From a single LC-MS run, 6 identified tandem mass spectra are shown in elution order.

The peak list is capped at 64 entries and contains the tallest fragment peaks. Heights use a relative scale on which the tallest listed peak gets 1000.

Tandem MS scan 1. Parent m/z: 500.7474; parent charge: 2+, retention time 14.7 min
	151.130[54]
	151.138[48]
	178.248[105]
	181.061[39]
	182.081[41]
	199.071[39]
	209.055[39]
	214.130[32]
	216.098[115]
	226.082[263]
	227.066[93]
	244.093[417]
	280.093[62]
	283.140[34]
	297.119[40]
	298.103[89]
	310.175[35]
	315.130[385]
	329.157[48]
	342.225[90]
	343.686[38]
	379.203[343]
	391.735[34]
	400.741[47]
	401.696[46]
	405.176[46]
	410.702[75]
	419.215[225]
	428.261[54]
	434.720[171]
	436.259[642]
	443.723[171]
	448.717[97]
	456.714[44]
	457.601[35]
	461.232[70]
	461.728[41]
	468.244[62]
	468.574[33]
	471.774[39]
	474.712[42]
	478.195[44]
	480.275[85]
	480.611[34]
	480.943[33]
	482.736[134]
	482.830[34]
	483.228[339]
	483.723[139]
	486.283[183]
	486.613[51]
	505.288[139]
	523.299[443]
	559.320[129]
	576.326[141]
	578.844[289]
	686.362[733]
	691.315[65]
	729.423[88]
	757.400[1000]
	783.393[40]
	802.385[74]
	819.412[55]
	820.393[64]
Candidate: NEAYGRKY (prob. 99%)
Mods: none; Precursor error: +2.8 ppm; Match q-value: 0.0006
Identified fragments:
	151.130[54] (?)
	151.138[48] (?)
	178.248[105] (?)
	181.061[39] (?)
	182.081[41] (y1)
	199.071[39] (?)
	209.055[39] (?)
	214.130[32] (int GR)
	216.098[115] (a2)
	226.082[263] (b2-H2O)
	227.066[93] (b2-NH3)
	244.093[417] (b2)
	280.093[62] (?)
	283.140[34] (?)
	297.119[40] (b3-H2O)
	298.103[89] (b3-NH3)
	310.175[35] (y2)
	315.130[385] (b3)
	329.157[48] (?)
	342.225[90] (int GRK)
	343.686[38] (y5²⁺)
	379.203[343] (y6²⁺)
	391.735[34] (?)
	400.741[47] (?)
	401.696[46] (b7-NH3²⁺)
	405.176[46] (?)
	410.702[75] (?)
	419.215[225] (?)
	428.261[54] (?)
	434.720[171] (y7-H2O²⁺)
	436.259[642] (?)
	443.723[171] (y7²⁺)
	448.717[97] (?)
	456.714[44] (?)
	457.601[35] (?)
	461.232[70] (?)
	461.728[41] (?)
	468.244[62] (?)
	468.574[33] (?)
	471.774[39] (?)
	474.712[42] (?)
	478.195[44] (b4)
	480.275[85] (?)
	480.611[34] (?)
	480.943[33] (?)
	482.736[134] (?)
	482.830[34] (?)
	483.228[339] (?)
	483.723[139] (?)
	486.283[183] (?)
	486.613[51] (?)
	505.288[139] (y4-H2O)
	523.299[443] (y4)
	559.320[129] (?)
	576.326[141] (?)
	578.844[289] (?)
	686.362[733] (y5)
	691.315[65] (b6)
	729.423[88] (?)
	757.400[1000] (y6)
	783.393[40] (?)
	802.385[74] (b7-NH3)
	819.412[55] (b7)
	820.393[64] (?)

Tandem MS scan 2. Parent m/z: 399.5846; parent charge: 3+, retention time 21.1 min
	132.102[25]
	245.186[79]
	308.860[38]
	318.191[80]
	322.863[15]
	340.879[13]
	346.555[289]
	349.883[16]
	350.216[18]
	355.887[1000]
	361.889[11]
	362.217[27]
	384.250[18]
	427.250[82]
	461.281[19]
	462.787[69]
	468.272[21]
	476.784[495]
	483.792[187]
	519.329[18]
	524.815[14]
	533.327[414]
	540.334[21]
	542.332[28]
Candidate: RRKQFHVLL (prob. 90%)
Mods: none; Precursor error: +1.5 ppm; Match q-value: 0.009
Identified fragments:
	132.102[25] (y1)
	245.186[79] (y2)
	308.860[38] (?)
	318.191[80] (?)
	322.863[15] (?)
	340.879[13] (?)
	346.555[289] (?)
	349.883[16] (?)
	350.216[18] (?)
	355.887[1000] (?)
	361.889[11] (?)
	362.217[27] (?)
	384.250[18] (?)
	427.250[82] (b6²⁺)
	461.281[19] (?)
	462.787[69] (?)
	468.272[21] (b7-NH3²⁺)
	476.784[495] (b7²⁺)
	483.792[187] (?)
	519.329[18] (?)
	524.815[14] (b8-NH3²⁺)
	533.327[414] (b8²⁺)
	540.334[21] (?)
	542.332[28] (?)

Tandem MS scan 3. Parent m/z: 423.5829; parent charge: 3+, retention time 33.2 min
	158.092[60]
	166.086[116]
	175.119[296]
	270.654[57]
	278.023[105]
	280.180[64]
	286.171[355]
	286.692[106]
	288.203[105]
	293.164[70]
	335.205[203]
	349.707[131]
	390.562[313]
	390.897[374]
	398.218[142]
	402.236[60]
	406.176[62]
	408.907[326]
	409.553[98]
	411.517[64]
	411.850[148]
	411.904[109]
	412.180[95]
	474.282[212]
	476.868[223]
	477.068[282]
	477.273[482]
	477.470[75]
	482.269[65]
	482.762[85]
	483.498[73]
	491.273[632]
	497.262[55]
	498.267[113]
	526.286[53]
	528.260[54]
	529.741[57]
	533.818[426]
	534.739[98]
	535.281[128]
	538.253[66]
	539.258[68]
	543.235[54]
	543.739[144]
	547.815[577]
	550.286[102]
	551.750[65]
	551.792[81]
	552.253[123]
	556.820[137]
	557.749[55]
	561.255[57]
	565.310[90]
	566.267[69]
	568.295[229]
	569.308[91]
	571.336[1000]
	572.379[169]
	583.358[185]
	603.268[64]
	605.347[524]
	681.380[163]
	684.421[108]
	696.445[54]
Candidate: RRNGTLPWLR (prob. 99%)
Mods: none; Precursor error: +0.5 ppm; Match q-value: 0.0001
Identified fragments:
	158.092[60] (y1-NH3)
	166.086[116] (?)
	175.119[296] (y1)
	270.654[57] (?)
	278.023[105] (?)
	280.180[64] (?)
	286.171[355] (y4²⁺)
	286.692[106] (?)
	288.203[105] (y2)
	293.164[70] (b5²⁺)
	335.205[203] (?)
	349.707[131] (b6²⁺)
	390.562[313] (?)
	390.897[374] (?)
	398.218[142] (?)
	402.236[60] (?)
	406.176[62] (?)
	408.907[326] (?)
	409.553[98] (?)
	411.517[64] (?)
	411.850[148] (?)
	411.904[109] (?)
	412.180[95] (?)
	474.282[212] (y3)
	476.868[223] (?)
	477.068[282] (?)
	477.273[482] (?)
	477.470[75] (?)
	482.269[65] (b8-H2O²⁺)
	482.762[85] (b8-NH3²⁺)
	483.498[73] (?)
	491.273[632] (b8²⁺)
	497.262[55] (?)
	498.267[113] (?)
	526.286[53] (?)
	528.260[54] (?)
	529.741[57] (?)
	533.818[426] (?)
	534.739[98] (?)
	535.281[128] (?)
	538.253[66] (?)
	539.258[68] (?)
	543.235[54] (?)
	543.739[144] (?)
	547.815[577] (b9²⁺)
	550.286[102] (?)
	551.750[65] (?)
	551.792[81] (?)
	552.253[123] (?)
	556.820[137] (y9²⁺)
	557.749[55] (?)
	561.255[57] (?)
	565.310[90] (?)
	566.267[69] (?)
	568.295[229] (b5-NH3)
	569.308[91] (?)
	571.336[1000] (y4)
	572.379[169] (?)
	583.358[185] (?)
	603.268[64] (?)
	605.347[524] (?)
	681.380[163] (b6-NH3)
	684.421[108] (y5)
	696.445[54] (?)

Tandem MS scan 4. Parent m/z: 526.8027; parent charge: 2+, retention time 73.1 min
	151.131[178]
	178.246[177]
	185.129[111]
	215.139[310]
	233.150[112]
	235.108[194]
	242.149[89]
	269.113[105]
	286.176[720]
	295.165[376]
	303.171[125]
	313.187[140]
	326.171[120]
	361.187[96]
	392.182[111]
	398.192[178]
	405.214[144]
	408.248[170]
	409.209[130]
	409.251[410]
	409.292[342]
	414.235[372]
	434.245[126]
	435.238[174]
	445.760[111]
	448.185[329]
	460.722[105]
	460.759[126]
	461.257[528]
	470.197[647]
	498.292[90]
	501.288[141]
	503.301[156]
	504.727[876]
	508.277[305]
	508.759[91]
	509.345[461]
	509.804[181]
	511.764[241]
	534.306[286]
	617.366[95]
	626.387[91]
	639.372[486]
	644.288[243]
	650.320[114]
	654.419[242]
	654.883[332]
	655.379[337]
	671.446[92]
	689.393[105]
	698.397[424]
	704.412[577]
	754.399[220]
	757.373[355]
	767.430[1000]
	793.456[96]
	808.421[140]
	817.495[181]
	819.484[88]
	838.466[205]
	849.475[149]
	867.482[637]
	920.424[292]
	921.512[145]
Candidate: SLPEVLQAPV (prob. 90%)
Mods: none; Precursor error: -0.5 ppm; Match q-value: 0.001
Identified fragments:
	151.131[178] (?)
	178.246[177] (?)
	185.129[111] (?)
	215.139[310] (y2)
	233.150[112] (?)
	235.108[194] (?)
	242.149[89] (?)
	269.113[105] (?)
	286.176[720] (y3)
	295.165[376] (?)
	303.171[125] (?)
	313.187[140] (int LQA)
	326.171[120] (int PEV)
	361.187[96] (?)
	392.182[111] (?)
	398.192[178] (?)
	405.214[144] (?)
	408.248[170] (?)
	409.209[130] (b4-H2O)
	409.251[410] (?)
	409.292[342] (?)
	414.235[372] (y4)
	434.245[126] (?)
	435.238[174] (?)
	445.760[111] (?)
	448.185[329] (?)
	460.722[105] (?)
	460.759[126] (?)
	461.257[528] (?)
	470.197[647] (?)
	498.292[90] (?)
	501.288[141] (?)
	503.301[156] (?)
	504.727[876] (?)
	508.277[305] (b5-H2O)
	508.759[91] (?)
	509.345[461] (?)
	509.804[181] (?)
	511.764[241] (?)
	534.306[286] (?)
	617.366[95] (?)
	626.387[91] (y6)
	639.372[486] (b6)
	644.288[243] (?)
	650.320[114] (?)
	654.419[242] (?)
	654.883[332] (?)
	655.379[337] (?)
	671.446[92] (?)
	689.393[105] (?)
	698.397[424] (?)
	704.412[577] (?)
	754.399[220] (?)
	757.373[355] (?)
	767.430[1000] (b7)
	793.456[96] (?)
	808.421[140] (?)
	817.495[181] (?)
	819.484[88] (?)
	838.466[205] (b8)
	849.475[149] (?)
	867.482[637] (?)
	920.424[292] (?)
	921.512[145] (?)

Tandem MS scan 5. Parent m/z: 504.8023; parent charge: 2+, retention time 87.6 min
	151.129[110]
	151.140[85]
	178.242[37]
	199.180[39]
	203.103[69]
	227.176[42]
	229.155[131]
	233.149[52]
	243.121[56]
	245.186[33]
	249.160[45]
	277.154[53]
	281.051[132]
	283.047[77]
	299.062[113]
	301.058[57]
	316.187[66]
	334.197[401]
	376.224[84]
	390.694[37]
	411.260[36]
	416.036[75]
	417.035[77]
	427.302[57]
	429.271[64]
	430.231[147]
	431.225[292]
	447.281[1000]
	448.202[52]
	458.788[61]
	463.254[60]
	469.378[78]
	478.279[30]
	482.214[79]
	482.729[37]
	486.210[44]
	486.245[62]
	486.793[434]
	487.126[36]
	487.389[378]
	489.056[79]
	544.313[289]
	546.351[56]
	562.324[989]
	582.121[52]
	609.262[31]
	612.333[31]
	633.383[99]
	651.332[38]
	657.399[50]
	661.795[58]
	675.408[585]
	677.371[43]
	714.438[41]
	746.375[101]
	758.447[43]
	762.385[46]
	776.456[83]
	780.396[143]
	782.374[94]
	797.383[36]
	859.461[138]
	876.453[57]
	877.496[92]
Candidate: YLVSVLTTL (prob. 99%)
Mods: none; Precursor error: -0.2 ppm; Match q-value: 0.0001
Identified fragments:
	151.129[110] (?)
	151.140[85] (?)
	178.242[37] (?)
	199.180[39] (?)
	203.103[69] (int TT)
	227.176[42] (?)
	229.155[131] (?)
	233.149[52] (y2)
	243.121[56] (?)
	245.186[33] (?)
	249.160[45] (a2)
	277.154[53] (b2)
	281.051[132] (?)
	283.047[77] (?)
	299.062[113] (?)
	301.058[57] (?)
	316.187[66] (y3-H2O)
	334.197[401] (y3)
	376.224[84] (b3)
	390.694[37] (?)
	411.260[36] (?)
	416.036[75] (?)
	417.035[77] (?)
	427.302[57] (?)
	429.271[64] (y4-H2O)
	430.231[147] (?)
	431.225[292] (?)
	447.281[1000] (y4)
	448.202[52] (?)
	458.788[61] (?)
	463.254[60] (b4)
	469.378[78] (?)
	478.279[30] (?)
	482.214[79] (?)
	482.729[37] (?)
	486.210[44] (?)
	486.245[62] (?)
	486.793[434] (?)
	487.126[36] (?)
	487.389[378] (?)
	489.056[79] (?)
	544.313[289] (b5-H2O)
	546.351[56] (y5)
	562.324[989] (b5)
	582.121[52] (?)
	609.262[31] (?)
	612.333[31] (?)
	633.383[99] (y6)
	651.332[38] (?)
	657.399[50] (b6-H2O)
	661.795[58] (?)
	675.408[585] (b6)
	677.371[43] (?)
	714.438[41] (y7-H2O)
	746.375[101] (?)
	758.447[43] (b7-H2O)
	762.385[46] (?)
	776.456[83] (b7)
	780.396[143] (?)
	782.374[94] (?)
	797.383[36] (?)
	859.461[138] (?)
	876.453[57] (?)
	877.496[92] (b8)

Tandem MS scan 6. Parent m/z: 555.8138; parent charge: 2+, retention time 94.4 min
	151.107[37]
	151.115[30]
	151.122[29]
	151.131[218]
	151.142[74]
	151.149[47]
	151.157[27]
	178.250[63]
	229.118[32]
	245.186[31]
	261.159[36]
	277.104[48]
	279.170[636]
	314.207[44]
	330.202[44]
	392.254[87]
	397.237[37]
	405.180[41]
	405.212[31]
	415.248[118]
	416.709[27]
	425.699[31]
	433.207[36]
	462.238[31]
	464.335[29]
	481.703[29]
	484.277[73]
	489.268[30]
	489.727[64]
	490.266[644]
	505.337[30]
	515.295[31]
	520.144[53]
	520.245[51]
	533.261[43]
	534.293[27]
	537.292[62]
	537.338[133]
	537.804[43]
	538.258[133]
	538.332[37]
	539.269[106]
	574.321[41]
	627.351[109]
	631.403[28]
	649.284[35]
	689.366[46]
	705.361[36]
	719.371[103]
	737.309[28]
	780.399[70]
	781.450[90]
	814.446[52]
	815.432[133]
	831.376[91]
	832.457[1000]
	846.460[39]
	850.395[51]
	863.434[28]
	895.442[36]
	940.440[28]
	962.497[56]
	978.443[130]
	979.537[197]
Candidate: QLYNSLIFL (prob. 85%); else ANSYLGLLFL (prob. 10%)
Mods: none; Precursor error: +0.9 ppm; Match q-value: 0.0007
Identified fragments for the first candidate:
	151.107[37] (?)
	151.115[30] (?)
	151.122[29] (?)
	151.131[218] (?)
	151.142[74] (?)
	151.149[47] (?)
	151.157[27] (?)
	178.250[63] (?)
	229.118[32] (?)
	245.186[31] (?)
	261.159[36] (y2-H2O)
	277.104[48] (?)
	279.170[636] (y2)
	314.207[44] (int SLI)
	330.202[44] (?)
	392.254[87] (y3)
	397.237[37] (?)
	405.180[41] (?)
	405.212[31] (b3)
	415.248[118] (?)
	416.709[27] (?)
	425.699[31] (?)
	433.207[36] (?)
	462.238[31] (?)
	464.335[29] (?)
	481.703[29] (?)
	484.277[73] (?)
	489.268[30] (?)
	489.727[64] (?)
	490.266[644] (?)
	505.337[30] (y4)
	515.295[31] (?)
	520.144[53] (?)
	520.245[51] (?)
	533.261[43] (?)
	534.293[27] (?)
	537.292[62] (?)
	537.338[133] (?)
	537.804[43] (?)
	538.258[133] (?)
	538.332[37] (?)
	539.269[106] (?)
	574.321[41] (?)
	627.351[109] (?)
	631.403[28] (?)
	649.284[35] (?)
	689.366[46] (?)
	705.361[36] (?)
	719.371[103] (b6)
	737.309[28] (?)
	780.399[70] (?)
	781.450[90] (?)
	814.446[52] (b7-H2O)
	815.432[133] (b7-NH3)
	831.376[91] (?)
	832.457[1000] (b7)
	846.460[39] (?)
	850.395[51] (?)
	863.434[28] (?)
	895.442[36] (?)
	940.440[28] (?)
	962.497[56] (b8-NH3)
	978.443[130] (?)
	979.537[197] (?)

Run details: Origin (species): Homo sapiens. Recorded for this sample: material: CD34-enriched hematopoietic progenitor cells from mobilized blood; clinical group: benign (no hematological malignancy); extract: HLA class I peptides (W6/32 immunoaffinity); method: nano-LC-MS/MS, Orbitrap Fusion Lumos, CID, positive. The spectra come from peptides that were not subjected to protease digestion. Fragmentation by CID.